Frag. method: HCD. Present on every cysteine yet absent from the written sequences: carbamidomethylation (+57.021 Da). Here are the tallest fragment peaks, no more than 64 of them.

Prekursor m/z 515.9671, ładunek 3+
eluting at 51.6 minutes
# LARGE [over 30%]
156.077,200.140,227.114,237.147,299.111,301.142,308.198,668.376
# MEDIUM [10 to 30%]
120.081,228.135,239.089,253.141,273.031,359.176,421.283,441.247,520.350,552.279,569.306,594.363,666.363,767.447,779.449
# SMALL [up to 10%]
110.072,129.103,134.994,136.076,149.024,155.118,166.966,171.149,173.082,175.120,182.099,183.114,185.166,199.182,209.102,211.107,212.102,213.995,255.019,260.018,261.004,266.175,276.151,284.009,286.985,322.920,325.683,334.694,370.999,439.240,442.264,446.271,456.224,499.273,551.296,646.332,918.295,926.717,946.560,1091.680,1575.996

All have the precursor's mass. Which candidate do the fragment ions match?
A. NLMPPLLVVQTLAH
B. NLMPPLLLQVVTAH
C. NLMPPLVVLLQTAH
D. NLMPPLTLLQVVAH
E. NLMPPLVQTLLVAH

NLMPPLLVVQTLAH (A).

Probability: 99%
Identified fragments:
156.08 y1 +H
227.11 y2 +A
441.25 y4 +TL
569.31 y5 +Q
668.38 y6 +V
334.69 y6^2
767.45 y7 +V
594.36 y11^2
228.14 b2 +NL
359.18 b3 +M
456.22 b4 +P
666.36 b6 +PL
779.45 b7 +L
209.10 y2-H2O
551.30 y5-H2O
552.28 y5-NH3
276.15 y5-H2O^2
325.68 y6-H2O^2
211.11 b2-NH3
200.14 a2
308.20 int(PPL)
421.28 int(PPLL)
439.24 int(LMPP)
520.35 int(PPLLV)
110.07 imm H